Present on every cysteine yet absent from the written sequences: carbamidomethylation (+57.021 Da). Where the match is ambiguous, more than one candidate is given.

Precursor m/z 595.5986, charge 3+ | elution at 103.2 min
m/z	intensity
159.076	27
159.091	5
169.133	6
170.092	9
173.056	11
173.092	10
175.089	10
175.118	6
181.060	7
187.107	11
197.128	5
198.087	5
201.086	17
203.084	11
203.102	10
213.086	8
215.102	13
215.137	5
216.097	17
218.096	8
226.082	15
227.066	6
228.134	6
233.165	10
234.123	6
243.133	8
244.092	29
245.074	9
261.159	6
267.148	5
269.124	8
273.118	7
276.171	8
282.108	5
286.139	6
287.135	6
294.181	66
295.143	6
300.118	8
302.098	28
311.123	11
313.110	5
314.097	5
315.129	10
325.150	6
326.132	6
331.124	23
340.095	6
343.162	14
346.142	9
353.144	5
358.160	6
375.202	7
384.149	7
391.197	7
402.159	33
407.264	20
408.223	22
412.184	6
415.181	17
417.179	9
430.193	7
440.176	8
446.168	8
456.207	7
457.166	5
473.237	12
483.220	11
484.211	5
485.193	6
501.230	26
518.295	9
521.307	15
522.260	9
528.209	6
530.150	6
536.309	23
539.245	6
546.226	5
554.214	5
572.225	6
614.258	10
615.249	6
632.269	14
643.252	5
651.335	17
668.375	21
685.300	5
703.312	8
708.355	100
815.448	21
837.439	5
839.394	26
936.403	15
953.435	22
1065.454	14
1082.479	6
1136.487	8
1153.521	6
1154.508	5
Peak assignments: y(2) 294.181 | y(3) 407.264 | y(4) 536.309 | y(5) 651.335 | y(6) 708.355 | y(7) 839.394 | y(8) 953.435 | y(9) 1082.479 | y(10) 1153.521 | b(2) 159.076 | b(3) 287.135 | b(4) 402.159 | b(5) 501.230 | b(6) 632.269 | b(7) 703.312 | y(2)-H2O 276.171 | y(4)-H2O 518.295 | y(8)-NH3 936.403 | y(9)-NH3 1065.454 | y(10)-NH3 1136.487 | b(3)-H2O 269.124 | b(4)-H2O 384.149 | b(5)-H2O 483.220 | b(6)-H2O 614.258 | b(6)-NH3 615.249 | b(7)-H2O 685.300 | a(5) 473.237 | int(GD) 173.056 | int(AE-CO) 173.092 | int(MA-CO) 175.089 | int(DV-CO) 187.107 | int(SQ-H2O) 198.087 | int(AE) 201.086 | int(MA) 203.084 | int(DV) 215.102 | int(EL-CO) 215.137 | int(SQ) 216.097 | int(DE-H2O) 227.066 | int(LF-CO) 233.165 | int(EL) 243.133 | int(QD) 244.092 | int(DE) 245.074 | int(LF) 261.159 | int(GDE) 302.098 | int(AEN) 315.129 | int(SQD) 331.124 | int(QDV) 343.162 | int(DVM) 346.142 | int(DEL) 358.160 | int(GDEL) 415.181 | int(DVMA) 417.179 | int(SQDV) 430.193 | int(MAEN) 446.168
Best match: ASQDVMAENMGDELFK (confidence 99%)
PTMs: none | Chemical formula: C74H117N19O28S2 | Error: -1.0 ppm | Bonds covered: 13 of 15 | Measured neutral mass: 1783.774 Da
Probably co-isolated: SANPDSANSQFFINFK [z=3] - b(3) 273.118 | y(3) 408.223 | y(4) 521.307 | b(6) 572.225 | y(5) 668.375 | y(6) 815.448

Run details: The study's record names Alteromonas macleodii and Ruegeria pomeroyi DSS-3. Sample details: strain: DSS-3; material: cells; medium: acetate. The enzyme used for digestion was trypsin. Acquisition was done on Orbitrap Fusion.